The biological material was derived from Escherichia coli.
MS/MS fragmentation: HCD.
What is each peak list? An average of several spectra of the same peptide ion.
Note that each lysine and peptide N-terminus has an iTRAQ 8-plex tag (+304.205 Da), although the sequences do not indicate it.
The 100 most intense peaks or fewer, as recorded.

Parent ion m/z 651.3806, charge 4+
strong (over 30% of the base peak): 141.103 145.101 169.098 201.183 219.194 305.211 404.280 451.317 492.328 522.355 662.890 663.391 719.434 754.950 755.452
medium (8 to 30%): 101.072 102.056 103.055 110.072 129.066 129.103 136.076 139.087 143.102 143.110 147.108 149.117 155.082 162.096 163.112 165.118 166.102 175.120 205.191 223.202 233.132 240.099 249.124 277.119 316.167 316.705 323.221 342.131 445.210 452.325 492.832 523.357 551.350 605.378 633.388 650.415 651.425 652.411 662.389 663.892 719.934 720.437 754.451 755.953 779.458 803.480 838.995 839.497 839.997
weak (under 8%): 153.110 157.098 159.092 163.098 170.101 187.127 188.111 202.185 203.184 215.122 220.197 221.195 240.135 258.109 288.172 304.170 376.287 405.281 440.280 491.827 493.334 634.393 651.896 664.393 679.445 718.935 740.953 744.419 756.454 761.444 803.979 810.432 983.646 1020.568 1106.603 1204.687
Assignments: 662.89 [b6²⁺], 451.32 [y1], 754.95 [b8²⁺], 522.36 [y2], 492.33 [b3²⁺], 663.39 [b6²⁺ M+1], 755.45 [b8²⁺ M+1], 404.28 [b1], 719.43 [b7²⁺], 305.21 [intact tag], 102.06 [E immonium], 342.13 [internal PED], 719.93 [b7²⁺ M+1], 101.07 [Q immonium], 839.00 [b10²⁺], 839.50 [b10²⁺ M+1], 492.83 [b3²⁺ M+1], 755.95 [b8²⁺ M+2], 663.89 [b6²⁺ M+2], 633.39 [y3-NH3], 316.17 [internal PAF], 452.33 [y1 M+1], 523.36 [y2 M+1], 445.21 [internal PAFE], 720.44 [b7²⁺ M+2], 779.46 [y4], 840.00 [b10²⁺ M+2], 551.35 [b2], 605.38 [b5²⁺], 803.48 [b9²⁺], 493.33 [b3²⁺ M+2], 810.43 [y12²⁺], 983.65 [b3], 756.45 [b8²⁺ M+3], 803.98 [b9²⁺ M+1], 634.39 [y3-NH3 M+1], 761.44 [y4-H2O], 405.28 [b1 M+1], 240.14 [internal APA], 664.39 [b6²⁺ M+3], 376.29 [a1]
Interpretation: VFKPEDIAPAFEQAK - firm, 99%
Modifications: only the fixed ones
Elemental formula: C100[13C]21H192N27[15N]3O32
Calculated mass: 2601.4935 Da
Explained intensity: 55%
Bonds covered: 12 of 14
Protein: Glyoxylate carboligase (gcl, P0AEP7)
Position in protein: 525-539
Order not fixed by the main ion series: P4-E5, E12-Q13